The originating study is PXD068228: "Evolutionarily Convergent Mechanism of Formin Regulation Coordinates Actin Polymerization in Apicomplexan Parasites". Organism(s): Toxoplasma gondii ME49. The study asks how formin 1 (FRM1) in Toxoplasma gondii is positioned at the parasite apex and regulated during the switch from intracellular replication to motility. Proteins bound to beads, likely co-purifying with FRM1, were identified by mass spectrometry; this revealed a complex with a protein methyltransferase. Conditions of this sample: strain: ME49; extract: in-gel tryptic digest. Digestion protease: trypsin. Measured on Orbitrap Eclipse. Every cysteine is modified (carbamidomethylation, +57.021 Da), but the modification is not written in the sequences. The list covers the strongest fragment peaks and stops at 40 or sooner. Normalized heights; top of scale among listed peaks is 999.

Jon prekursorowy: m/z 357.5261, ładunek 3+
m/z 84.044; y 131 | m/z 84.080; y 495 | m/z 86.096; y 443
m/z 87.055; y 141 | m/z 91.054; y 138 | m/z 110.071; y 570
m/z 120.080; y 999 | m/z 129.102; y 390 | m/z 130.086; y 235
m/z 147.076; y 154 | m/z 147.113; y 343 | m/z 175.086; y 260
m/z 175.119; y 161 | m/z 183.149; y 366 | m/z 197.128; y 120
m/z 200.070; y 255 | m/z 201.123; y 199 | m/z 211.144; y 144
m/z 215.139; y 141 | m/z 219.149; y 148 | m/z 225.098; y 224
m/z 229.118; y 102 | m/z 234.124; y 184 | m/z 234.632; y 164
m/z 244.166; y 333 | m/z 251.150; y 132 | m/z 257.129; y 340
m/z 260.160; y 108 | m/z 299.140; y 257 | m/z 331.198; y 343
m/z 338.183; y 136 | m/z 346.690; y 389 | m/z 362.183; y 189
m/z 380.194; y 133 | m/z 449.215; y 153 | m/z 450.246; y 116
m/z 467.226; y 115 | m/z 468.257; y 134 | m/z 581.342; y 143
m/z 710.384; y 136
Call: NFVELHSPK
Estimated probability: 99%
Calculated monoisotopic mass: 1069.5556 Da
Error: +0.8 ppm
Explained intensity: 72%
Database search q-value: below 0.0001
Protein: aspartate--tRNA ligase (TGME49_202530, S8F9A0)
Residues: 482-490
Precursor neutral mass: 1069.556 Da
Residues the ladder does not order: N1-V3
Fragment assignments: {"84.044": "Imm-E-H2O", "84.080": "Imm-K-NH3", "86.096": "Imm-L/I", "87.055": "a1", "110.071": "Imm-H", "120.080": "Imm-F", "129.102": "y1-H2O", "130.086": "y1-NH3", "147.113": "y1", "201.123": "VE-CO internal", "225.098": "HS internal", "229.118": "VE internal", "234.124": "a2", "234.632": "y4 2+", "244.166": "y2", "251.150": "LH internal", "331.198": "y3", "338.183": "LHS internal", "346.690": "y6-H2O 2+", "362.183": "ELH-H2O internal", "380.194": "ELH internal", "450.246": "y4-H2O", "467.226": "ELHS internal", "468.257": "y4", "581.342": "y5", "710.384": "y6"}